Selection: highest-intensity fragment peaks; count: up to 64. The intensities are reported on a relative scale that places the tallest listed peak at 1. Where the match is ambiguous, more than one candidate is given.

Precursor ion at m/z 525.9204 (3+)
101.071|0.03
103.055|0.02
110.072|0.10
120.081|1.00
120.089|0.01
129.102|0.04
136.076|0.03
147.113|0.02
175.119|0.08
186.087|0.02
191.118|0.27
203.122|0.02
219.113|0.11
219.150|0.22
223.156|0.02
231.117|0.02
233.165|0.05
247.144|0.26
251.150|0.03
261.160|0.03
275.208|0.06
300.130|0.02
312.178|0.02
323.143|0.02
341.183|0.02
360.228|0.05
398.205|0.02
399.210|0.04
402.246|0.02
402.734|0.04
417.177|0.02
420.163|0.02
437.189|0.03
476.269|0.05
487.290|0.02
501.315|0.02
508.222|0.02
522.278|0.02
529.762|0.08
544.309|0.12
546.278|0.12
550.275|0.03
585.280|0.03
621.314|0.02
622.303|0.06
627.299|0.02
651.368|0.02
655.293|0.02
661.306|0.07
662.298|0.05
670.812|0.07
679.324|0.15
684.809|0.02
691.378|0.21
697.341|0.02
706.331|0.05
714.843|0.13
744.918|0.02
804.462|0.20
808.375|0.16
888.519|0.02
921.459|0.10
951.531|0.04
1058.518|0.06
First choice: FANGQHLFDFSHR
Assignment confidence: 0.99
Chemical formula: C72H98N22O19; Error: +1.0 ppm; Intensity explained: 63%; Bond coverage: 11 of 12; Organism: Mus musculus; Termini: one end was not made by the enzyme; Order not shown by the fragments: G4-Q5
Annotated peaks: 101.07 [Q immonium] | 110.07 [H immonium] | 120.08 [F immonium] | 175.12 [y1] | 186.09 [AN internal] | 191.12 [a2] | 219.11 [b2] | 223.16 [HL-CO internal] | 233.17 [LF-CO internal] | 251.15 [HL internal] | 261.16 [LF internal] | 300.13 [NGQ internal] | 312.18 [y2] | 399.21 [y3] | 437.19 [NGQH internal] | 529.76 [y8²⁺] | 546.28 [y4] | 585.28 [y9-NH3²⁺] | 622.30 [y10²⁺] | 627.30 [a6] | 655.29 [b6] | 661.31 [y5] | 670.81 [y11-NH3²⁺] | 679.32 [y11²⁺] | 706.33 [y12-NH3²⁺] | 714.84 [y12²⁺] | 808.38 [y6] | 921.46 [y7] | 1058.52 [y8]

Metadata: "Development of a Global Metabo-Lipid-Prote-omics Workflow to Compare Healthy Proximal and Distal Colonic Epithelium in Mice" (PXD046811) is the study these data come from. The sample was sourced from Mus musculus. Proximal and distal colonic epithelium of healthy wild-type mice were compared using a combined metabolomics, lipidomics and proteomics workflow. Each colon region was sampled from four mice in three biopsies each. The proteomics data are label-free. Sample details: genotype: wild type; health: healthy. The proteins underwent trypsin digestion. Acquisition: HCD on Q Exactive HF-X.